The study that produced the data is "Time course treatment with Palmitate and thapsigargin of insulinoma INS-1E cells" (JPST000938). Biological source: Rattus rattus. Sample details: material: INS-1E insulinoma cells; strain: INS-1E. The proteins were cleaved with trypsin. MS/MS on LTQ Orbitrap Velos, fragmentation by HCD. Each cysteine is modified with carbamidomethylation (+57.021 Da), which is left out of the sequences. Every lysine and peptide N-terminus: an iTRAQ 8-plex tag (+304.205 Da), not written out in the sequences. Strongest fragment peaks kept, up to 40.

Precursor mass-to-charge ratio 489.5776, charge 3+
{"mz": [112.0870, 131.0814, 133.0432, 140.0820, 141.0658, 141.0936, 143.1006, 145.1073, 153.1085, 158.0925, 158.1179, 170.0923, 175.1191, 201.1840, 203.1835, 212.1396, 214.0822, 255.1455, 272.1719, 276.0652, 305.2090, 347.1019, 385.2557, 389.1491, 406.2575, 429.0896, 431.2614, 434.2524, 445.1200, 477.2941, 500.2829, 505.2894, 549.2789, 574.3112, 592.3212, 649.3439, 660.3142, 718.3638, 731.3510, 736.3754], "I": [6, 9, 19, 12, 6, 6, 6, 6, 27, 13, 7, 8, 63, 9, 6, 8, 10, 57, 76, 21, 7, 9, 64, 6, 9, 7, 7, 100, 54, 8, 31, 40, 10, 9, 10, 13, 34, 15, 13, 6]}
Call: EASGSACDLPR
Assignment confidence: secure
Not ruled out: none found
Mods: only the fixed ones
Precursor mass error: -1.9 ppm
Share of listed intensity explained: 76%
Interpreted peaks: 112.0870 [immonium R-NH3], 133.0432 [immonium C(cam)], 158.0925 [y1-NH3], 175.1191 [y1], 255.1455 [y2-NH3], 272.1719 [y2], 276.0652 [int. CD], 305.2090 [intact tag], 347.1019 [int. ACD], 385.2557 [y3], 389.1491 [int. CDL], 406.2575 [a1], 434.2524 [b1], 477.2941 [a2], 500.2829 [y4], 505.2894 [b2], 574.3112 [b3-H2O], 592.3212 [b3], 649.3439 [b4], 660.3142 [y5], 718.3638 [b5-H2O], 731.3510 [y6], 736.3754 [b5]